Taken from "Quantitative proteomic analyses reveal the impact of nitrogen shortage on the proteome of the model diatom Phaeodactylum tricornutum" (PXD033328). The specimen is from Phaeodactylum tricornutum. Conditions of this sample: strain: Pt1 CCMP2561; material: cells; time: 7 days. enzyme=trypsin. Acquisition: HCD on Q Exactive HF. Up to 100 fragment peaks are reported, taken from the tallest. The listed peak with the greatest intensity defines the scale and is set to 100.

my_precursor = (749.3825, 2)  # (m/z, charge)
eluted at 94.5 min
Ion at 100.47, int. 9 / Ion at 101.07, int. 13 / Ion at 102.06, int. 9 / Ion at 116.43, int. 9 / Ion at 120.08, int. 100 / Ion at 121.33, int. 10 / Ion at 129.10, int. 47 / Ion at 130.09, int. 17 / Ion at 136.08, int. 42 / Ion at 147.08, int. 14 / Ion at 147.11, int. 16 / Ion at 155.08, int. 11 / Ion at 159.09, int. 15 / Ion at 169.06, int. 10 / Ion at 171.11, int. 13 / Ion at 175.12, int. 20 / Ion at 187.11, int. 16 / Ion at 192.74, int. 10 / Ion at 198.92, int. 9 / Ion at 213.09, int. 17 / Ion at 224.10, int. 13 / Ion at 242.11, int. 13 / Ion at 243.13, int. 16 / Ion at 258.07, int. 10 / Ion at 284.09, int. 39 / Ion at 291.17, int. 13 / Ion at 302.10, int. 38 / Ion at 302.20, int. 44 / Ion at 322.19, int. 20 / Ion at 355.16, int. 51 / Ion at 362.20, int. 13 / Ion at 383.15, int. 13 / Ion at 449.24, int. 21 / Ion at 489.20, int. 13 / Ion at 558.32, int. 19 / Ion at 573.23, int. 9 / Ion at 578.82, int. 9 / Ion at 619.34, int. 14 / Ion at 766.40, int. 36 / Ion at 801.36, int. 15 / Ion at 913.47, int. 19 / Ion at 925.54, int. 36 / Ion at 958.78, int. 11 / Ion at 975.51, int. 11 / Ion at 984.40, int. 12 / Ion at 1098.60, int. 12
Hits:
  EGDVALFFGLSGTGK: 99%
Modified residues: none
Monoisotopic mass: 1496.7511 Da
Precursor error: -0.4 ppm
Explained intensity: 44%
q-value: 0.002
Marked peaks: 102.06 [a_1+], 120.08 [imm(F)], 129.10 [y_1-H2O+], 130.09 [y_1-NH3+], 147.11 [y_1+], 169.06 [b_2-H2O+], 187.11 [y_2-NH3+], 284.09 [b_3-H2O+], 302.10 [b_3+], 362.20 [y_4+], 383.15 [b_4-H2O+], 449.24 [y_5+], 619.34 [y_7+], 766.40 [y_8+], 913.47 [y_9+]